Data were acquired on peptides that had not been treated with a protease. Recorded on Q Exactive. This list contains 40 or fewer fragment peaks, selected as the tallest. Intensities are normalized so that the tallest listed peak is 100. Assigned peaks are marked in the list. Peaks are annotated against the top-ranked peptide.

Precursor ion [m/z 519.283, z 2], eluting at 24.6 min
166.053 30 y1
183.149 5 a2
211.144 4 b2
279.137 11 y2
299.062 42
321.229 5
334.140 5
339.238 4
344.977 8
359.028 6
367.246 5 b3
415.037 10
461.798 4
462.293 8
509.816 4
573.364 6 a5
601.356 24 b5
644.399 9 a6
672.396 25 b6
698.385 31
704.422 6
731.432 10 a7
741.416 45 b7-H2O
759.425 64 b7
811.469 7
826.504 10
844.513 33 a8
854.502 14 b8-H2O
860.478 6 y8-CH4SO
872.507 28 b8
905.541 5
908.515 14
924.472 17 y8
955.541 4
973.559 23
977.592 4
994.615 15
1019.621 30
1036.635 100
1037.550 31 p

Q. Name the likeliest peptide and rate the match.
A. LPRPHASIM[Oxidation]
Conf.: firm

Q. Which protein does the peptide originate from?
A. ATP-dependent RNA helicase A (DHX9, Q08211), residues 479 to 487.

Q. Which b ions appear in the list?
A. b2, b3, b5, b6, b7 and b8.

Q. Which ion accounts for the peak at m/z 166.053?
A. Identity of m/z 166.053: y1 - the last residue (M), charge 1+.